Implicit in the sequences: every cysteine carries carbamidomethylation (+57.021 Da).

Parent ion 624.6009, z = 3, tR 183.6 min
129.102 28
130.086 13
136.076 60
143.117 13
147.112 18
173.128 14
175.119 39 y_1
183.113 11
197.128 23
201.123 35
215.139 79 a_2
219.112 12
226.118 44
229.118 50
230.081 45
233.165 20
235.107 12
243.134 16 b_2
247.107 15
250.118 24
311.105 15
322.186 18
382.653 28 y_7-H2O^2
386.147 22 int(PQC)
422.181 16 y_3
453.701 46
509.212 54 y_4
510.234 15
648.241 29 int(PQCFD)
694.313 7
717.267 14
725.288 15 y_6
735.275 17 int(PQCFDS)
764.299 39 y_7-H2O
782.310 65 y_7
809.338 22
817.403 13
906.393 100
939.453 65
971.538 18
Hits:
- EIPQCFDSLGTDSSCR - high
Mods: only the fixed ones; Share of listed intensity explained: 35%

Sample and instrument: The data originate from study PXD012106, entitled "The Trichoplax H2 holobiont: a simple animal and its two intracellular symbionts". Taxon: Trichoplax sp. H2. FASP digestion of pooled Trichoplax (10 or 30 animals), 0.8-3 ug peptide, nanoLC 75 cm C18 column with 460 min gradient, Q Exactive Plus. Conditions of this sample: material: whole animals. Digest: trypsin. Fragmented using HCD.